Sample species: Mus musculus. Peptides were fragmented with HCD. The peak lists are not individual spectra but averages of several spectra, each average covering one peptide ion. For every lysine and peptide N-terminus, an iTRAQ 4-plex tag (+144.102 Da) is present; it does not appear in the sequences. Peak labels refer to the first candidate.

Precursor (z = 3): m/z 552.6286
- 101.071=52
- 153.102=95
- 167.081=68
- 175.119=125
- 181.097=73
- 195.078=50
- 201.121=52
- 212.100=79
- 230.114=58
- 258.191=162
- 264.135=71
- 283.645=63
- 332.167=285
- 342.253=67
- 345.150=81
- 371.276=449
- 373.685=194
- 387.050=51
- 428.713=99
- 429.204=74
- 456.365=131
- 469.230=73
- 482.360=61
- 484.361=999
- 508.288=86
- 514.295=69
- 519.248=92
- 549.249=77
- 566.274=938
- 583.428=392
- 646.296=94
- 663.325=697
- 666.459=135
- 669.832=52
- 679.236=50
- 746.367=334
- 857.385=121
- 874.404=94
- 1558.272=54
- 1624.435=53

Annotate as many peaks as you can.
ion	m/z
imm. Q	101.071
y1	175.119
int VT	201.121
int TQ-H2O	212.100
int TQ	230.114
b1	258.191
y5²⁺	332.167
b2	371.276
y6-H3PO4²⁺	373.685
y10³⁺	429.204
a3	456.365
b3	484.361
y4-NH3	549.249
y4	566.274
b4	583.428
y5-NH3	646.296
y5	663.325
b5-H2O	666.459
y6-H3PO4	746.367

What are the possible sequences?
ILIVTQT(ph)PPYMR
How sure: almost certain